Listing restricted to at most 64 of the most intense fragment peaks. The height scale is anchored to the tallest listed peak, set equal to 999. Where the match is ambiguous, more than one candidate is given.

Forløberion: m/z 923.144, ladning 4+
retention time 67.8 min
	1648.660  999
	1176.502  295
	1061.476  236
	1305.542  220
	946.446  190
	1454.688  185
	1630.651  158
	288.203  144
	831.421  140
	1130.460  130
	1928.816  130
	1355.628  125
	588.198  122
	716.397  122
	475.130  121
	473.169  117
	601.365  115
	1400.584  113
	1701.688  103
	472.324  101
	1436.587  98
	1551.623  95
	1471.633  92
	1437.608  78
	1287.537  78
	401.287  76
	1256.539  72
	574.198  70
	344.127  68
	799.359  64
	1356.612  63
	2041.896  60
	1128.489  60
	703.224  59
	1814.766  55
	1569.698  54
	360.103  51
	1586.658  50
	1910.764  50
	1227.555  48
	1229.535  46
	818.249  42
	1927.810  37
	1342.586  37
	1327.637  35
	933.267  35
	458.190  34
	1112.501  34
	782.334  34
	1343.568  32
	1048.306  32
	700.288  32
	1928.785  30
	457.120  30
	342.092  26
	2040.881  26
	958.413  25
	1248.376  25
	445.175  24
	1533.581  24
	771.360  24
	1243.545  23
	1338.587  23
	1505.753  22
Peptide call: NIDDAGNVGDREVVDEDDIPDMEDDDDDEAIIR
Confidence: very high
Could also be: none in contention
Modified residues: none; Elemental formula: C147H229N41O68S; Cleavages seen: 21 of 32; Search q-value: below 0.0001
Peak assignments: 1648.660 (y14), 1176.502 (y10), 1061.476 (y9), 1305.542 (y11), 946.446 (y8), 1454.688 (b14), 1630.651 (y14-H2O), 288.203 (y2), 831.421 (y7), 1928.816 (b18), 1355.628 (b13), 588.198 (PDMED internal), 716.397 (y6), 475.130 (DEDD internal), 473.169 (PDME internal), 601.365 (y5), 1701.688 (b31²⁺), 472.324 (y4), 1436.587 (y12), 1551.623 (y13), 1437.608 (y25-NH3²⁺), 1287.537 (y11-H2O), 401.287 (y3), 1256.539 (b12), 344.127 (PDM internal), 799.359 (b8), 2041.896 (b19), 703.224 (PDMEDD internal), 1569.698 (b15), 360.103 (DED internal), 458.190 (b4), 782.334 (b8-NH3), 700.288 (b7), 342.092 (DED-H2O internal), 1533.581 (y13-H2O), 771.360 (a8), 1338.587 (b13-NH3)

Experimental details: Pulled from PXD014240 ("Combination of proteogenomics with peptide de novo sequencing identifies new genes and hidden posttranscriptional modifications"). The material is from Sordaria macrospora. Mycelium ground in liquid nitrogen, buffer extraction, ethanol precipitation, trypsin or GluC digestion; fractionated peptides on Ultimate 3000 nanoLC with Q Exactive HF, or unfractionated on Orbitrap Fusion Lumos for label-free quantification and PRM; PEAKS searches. The sample: strain: R19027 (wild type); genotype: wild type; genome: PRJNA391581; material: mycelium; time: 7 days; medium: BMM liquid medium; method: trypsin digestion, pH 8. Digestion: trypsin.